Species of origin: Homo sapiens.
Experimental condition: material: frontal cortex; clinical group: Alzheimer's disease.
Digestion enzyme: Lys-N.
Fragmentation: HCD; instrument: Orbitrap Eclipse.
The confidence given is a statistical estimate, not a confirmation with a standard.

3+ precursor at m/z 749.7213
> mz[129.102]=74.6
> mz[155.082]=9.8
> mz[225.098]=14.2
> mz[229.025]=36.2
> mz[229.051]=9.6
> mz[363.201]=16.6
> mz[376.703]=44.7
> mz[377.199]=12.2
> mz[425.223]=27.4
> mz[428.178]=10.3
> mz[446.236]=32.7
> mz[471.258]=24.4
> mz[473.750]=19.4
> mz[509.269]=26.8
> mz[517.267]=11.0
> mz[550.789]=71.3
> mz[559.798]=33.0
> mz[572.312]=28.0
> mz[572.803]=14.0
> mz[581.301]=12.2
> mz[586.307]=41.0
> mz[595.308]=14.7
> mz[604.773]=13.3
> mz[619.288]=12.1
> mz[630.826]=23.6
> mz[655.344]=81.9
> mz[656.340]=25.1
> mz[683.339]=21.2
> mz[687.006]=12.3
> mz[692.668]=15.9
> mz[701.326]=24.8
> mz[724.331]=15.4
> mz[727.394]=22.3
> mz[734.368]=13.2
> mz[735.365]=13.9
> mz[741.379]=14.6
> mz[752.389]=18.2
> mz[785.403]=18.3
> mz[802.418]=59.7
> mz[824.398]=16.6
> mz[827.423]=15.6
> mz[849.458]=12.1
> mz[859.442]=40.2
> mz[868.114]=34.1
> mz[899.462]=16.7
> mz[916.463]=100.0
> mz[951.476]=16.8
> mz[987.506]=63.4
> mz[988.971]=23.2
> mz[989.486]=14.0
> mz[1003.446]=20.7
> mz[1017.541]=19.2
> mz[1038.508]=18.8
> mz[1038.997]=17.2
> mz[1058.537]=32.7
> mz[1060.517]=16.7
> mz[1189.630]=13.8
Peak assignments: 155.082: int. GP, 363.201: int. PPPA, 376.703: b7^2, 425.223: b8^2, 428.178: int. PSQD, 471.258: y4, 473.750: b9^2, 509.269: b10^2, 550.789: b11-H2O^2, 559.798: b11^2, 586.307: b12-H2O^2, 595.308: b12^2, 630.826: b13^2, 655.344: b6, 735.365: b7-NH3, 752.389: b7, 785.403: y7-NH3, 802.418: y7, 849.458: b8, 859.442: y8, 916.463: y9, 987.506: y10, 1017.541: b10, 1058.537: y11, 1189.630: b12
Candidate: KPSQDVPPPATAAAGGPPHPQLN, very high, 99%
Elemental formula: C99H155N29O31; Intensity explained: 56%; Protein match: Synapsin-1 (SYN1, P17600); Residues: 639-661; Stretches of unproven order: K1-V6, P17-H19, P20-N23